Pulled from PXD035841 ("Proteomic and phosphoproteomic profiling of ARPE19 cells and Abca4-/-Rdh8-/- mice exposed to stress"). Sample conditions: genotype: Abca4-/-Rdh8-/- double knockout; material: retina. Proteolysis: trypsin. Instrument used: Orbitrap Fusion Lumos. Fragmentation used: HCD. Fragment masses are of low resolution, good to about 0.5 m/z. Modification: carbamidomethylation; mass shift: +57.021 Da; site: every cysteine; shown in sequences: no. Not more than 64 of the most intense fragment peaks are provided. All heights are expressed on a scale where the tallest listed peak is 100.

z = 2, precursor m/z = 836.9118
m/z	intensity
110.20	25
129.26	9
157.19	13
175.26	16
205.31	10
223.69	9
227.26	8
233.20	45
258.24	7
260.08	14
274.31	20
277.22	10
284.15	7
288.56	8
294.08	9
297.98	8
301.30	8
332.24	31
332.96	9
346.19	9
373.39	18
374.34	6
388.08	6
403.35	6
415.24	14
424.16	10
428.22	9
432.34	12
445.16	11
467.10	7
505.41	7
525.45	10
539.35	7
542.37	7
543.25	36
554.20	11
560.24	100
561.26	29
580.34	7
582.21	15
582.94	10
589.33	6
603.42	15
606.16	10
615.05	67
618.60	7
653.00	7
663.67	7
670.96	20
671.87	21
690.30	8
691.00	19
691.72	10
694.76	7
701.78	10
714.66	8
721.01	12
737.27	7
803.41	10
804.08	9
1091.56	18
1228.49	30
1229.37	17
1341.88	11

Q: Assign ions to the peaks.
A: y1 175.26; y2 274.31; y3 403.35; y5 603.42; y6 690.30; y7 803.41; y9 1091.56; y10 1228.49; y10++ 615.05; y11 1341.88; y12++ 721.01; b2 233.20; b3 332.24; b4 445.16; b5 582.21; y1-H2O 157.19; a2 205.31; Imm-H 110.20; y10 isotope 1229.37

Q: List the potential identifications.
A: TMVLHCQLSAEEVR, 99%

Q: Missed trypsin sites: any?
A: None.

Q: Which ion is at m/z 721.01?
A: The peak at m/z 721.01 belongs to y12++, i.e. the last 12 residues (VLHCQLSAEEVR), charge 2+.